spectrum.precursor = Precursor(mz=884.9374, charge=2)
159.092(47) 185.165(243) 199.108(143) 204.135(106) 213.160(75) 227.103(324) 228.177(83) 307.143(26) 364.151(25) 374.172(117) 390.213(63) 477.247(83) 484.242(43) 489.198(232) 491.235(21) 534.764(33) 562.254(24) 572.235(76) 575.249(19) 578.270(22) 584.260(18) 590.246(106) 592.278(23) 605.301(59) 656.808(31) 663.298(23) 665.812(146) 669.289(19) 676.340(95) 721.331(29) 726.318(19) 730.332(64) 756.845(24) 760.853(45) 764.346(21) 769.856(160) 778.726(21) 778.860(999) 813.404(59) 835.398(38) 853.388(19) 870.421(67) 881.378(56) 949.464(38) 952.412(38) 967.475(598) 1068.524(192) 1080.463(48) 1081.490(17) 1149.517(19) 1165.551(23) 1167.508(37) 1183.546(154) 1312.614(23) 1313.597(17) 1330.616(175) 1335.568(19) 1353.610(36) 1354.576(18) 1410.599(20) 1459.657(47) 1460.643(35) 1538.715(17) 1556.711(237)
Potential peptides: {"VIPEFDTPGHAQSWGK": "99%"}
PTMs: none | Calculated monoisotopic mass: 1767.8580 Da | Error: +1.3 ppm | Intensity explained: 86% | Cleavages seen: 14 of 15 | Source protein: Beta-hexosaminidase (HEXB, F6VE62) | Species: Equus caballus | Observed mass: 1767.860 Da
Explained peaks: 204.135: y2, 390.213: y3, 477.247: y4, 605.301: y5, 676.340: y6, 813.404: y7, 870.421: y8, 967.475: y9, 484.242: y9++, 1068.524: y10, 534.764: y10++, 1183.546: y11, 592.278: y11++, 1330.616: y12, 665.812: y12++, 1459.657: y13, 730.332: y13++, 1556.711: y14, 778.860: y14++, 835.398: y15++, 213.160: b2, 853.388: y8-NH3, 949.464: y9-H2O, 1312.614: y12-H2O, 1313.597: y12-NH3, 656.808: y12-H2O++, 721.331: y13-H2O++, 1538.715: y14-H2O, 769.856: y14-H2O++, 185.165: a2, 199.108: internal TP, 227.103: internal PE, 364.151: internal FDT, 374.172: internal PEF, 489.198: internal PEFD, 491.235: internal PGHAQ, 578.270: internal PGHAQS, 590.246: internal PEFDT, 159.092: imm W

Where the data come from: The sample is from Equus caballus. Experimental condition: material: seminal plasma. Enzyme: trypsin. Mass spectrometer Q Exactive HF, fragmentation HCD.